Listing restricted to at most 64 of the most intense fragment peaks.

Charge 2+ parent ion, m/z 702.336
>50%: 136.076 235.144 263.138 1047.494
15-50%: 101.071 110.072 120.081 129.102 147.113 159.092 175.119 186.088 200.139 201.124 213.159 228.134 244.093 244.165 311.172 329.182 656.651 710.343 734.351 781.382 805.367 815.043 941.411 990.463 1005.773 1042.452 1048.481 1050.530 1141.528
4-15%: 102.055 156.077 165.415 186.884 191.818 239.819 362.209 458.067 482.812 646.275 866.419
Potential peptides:
1. YVVTC[Carbamidomethyl]AGLYSDR (99%)
PTMs: carbamidomethylation on C5 | Cleavages seen: 6 of 11 | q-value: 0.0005 | Taxon: Mus musculus | Stretches of unproven order: Y1-V2, G7-D11
Annotated peaks: 136.08 imm(Y), 175.12 y1, 201.12 internal VT, 235.14 a2, 263.14 b2, 362.21 b3, 710.34 y6, 781.38 y7, 941.41 y8, 1042.45 y9, 1141.53 y10

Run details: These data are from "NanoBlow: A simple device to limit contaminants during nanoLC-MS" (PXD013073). Material from Mus musculus was analysed. Experimental condition: material: brain tryptic digest; dose: 100 ng peptide injected. Protein cleavage by trypsin. Precursors were fragmented using HCD; instrument: Q Exactive.